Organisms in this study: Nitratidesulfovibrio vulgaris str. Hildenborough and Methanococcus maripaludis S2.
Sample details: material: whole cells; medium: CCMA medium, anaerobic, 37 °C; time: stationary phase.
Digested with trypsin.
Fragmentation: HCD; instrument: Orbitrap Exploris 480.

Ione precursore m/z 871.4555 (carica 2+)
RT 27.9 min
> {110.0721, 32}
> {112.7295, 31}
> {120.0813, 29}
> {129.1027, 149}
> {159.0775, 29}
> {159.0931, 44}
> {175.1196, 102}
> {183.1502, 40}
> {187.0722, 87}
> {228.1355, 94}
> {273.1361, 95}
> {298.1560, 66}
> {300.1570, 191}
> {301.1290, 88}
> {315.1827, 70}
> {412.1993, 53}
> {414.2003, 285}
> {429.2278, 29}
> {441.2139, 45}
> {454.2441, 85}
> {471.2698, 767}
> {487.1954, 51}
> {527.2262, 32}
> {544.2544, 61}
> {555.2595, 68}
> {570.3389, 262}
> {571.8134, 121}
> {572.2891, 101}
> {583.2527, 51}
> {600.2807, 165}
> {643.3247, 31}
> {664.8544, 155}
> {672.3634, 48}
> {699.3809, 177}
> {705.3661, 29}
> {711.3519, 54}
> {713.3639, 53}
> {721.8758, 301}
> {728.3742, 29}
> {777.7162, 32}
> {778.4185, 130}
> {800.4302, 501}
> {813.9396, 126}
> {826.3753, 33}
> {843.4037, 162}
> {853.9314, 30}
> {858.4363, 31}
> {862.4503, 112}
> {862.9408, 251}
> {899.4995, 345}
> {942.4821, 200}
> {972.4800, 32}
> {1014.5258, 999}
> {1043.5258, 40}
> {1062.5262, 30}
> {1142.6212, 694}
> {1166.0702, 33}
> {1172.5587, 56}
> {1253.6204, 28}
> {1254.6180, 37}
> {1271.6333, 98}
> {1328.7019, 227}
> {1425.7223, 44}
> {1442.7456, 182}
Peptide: DAINWKDVTEVPAQR - 99%
Mods: none
Elemental formula: C76H120N22O25
Calculated monoisotopic mass: 1740.8795 Da
Precursor mass error: +9.7 ppm
Cleavages seen: 12 of 14
Source protein: Coenzyme F420 hydrogenase subunit alpha (fruA, Q6LXG9)
Location: 227-241
Species: Methanococcus maripaludis
Precursor neutral mass: 1740.896 Da
Annotated peaks:
175.1196 → y1+ +R
471.2698 → y4+ +PAQ
570.3389 → y5+ +V
699.3809 → y6+ +E
800.4302 → y7+ +T
899.4995 → y8+ +V
1014.5258 → y9+ +D
1142.6212 → y10+ +K
571.8134 → y10++
1328.7019 → y11+ +W
664.8544 → y11++
1442.7456 → y12+ +N
721.8758 → y12++
778.4185 → y13++ +I
813.9396 → y14++ +A
187.0722 → b2+ +DA
300.1570 → b3+ +I
414.2003 → b4+ +N
600.2807 → b5+ +W
728.3742 → b6+ +K
843.4037 → b7+ +D
1043.5258 → b9+ +VT
1172.5587 → b10+ +E
1271.6333 → b11+ +V
454.2441 → y4-NH3+
1425.7223 → y12-NH3+
713.3639 → y12-NH3++
583.2527 → b5-NH3+
711.3519 → b6-NH3+
826.3753 → b7-NH3+
1253.6204 → b11-H2O+
159.0775 → a2+
572.2891 → a5+
862.4503 → precursor-H2O++
862.9408 → precursor-NH3++
228.1355 → internal-IN
273.1361 → internal-NW-CO
301.1290 → internal-NW
315.1827 → internal-WK
429.2278 → internal-NWK
544.2544 → internal-NWKD
159.0931 → W immonium
1254.6180 → b11-H2O+ 13C